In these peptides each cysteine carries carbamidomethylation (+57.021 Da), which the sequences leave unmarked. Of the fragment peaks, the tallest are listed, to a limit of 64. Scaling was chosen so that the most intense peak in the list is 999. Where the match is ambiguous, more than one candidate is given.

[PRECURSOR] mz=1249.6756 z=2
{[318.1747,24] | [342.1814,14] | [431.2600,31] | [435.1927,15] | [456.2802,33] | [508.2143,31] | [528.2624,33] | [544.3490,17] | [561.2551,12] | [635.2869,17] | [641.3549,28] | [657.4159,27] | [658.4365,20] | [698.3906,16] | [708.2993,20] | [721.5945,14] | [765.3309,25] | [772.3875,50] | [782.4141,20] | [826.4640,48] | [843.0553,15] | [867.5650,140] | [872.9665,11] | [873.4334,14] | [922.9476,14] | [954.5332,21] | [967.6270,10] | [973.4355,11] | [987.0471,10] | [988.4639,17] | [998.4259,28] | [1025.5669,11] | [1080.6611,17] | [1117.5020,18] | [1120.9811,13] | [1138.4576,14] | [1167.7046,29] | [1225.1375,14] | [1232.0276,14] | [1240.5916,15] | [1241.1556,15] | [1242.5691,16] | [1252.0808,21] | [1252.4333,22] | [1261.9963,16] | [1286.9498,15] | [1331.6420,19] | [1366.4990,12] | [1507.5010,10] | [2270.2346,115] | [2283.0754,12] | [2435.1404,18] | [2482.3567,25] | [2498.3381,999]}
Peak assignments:
318.1747	y3
431.2600	y4
528.2624	b5
544.3490	y5
641.3549	b6
772.3875	b7
867.5650	y8
873.4334	b8
988.4639	b9
1080.6611	y10
1117.5020	b10
1167.7046	y11
1241.1556	precursor-NH3++
1331.6420	b12
2270.2346	y21
2498.3381	precursor
First choice: VELN(deam)ALMTDETISNVPILILGNK
Estimated confidence: probable, 95%
Modifications: deamidation on N4
Precursor mass error: +0.7 ppm
Intensity explained: 70%
Bonds covered: 13 of 22
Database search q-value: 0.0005
Species: Mus musculus
Order not fixed by the main ion series: V1-E2, L3-A5, T11-I12, N14-V15, P16-L18, G21-K23

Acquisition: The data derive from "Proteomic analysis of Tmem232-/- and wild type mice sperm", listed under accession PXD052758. The sample analysed here came from Mus musculus. Experimental condition: material: sperm from caudal epididymis; time: 8 weeks old; multiplexed genotypes: Tmem232 knockout and wild type. Digest: trypsin. The peptides were measured on timsTOF Pro. These are deconvoluted peaks, so an ion of higher charge, the precursor included, can appear at its 1+ m/z.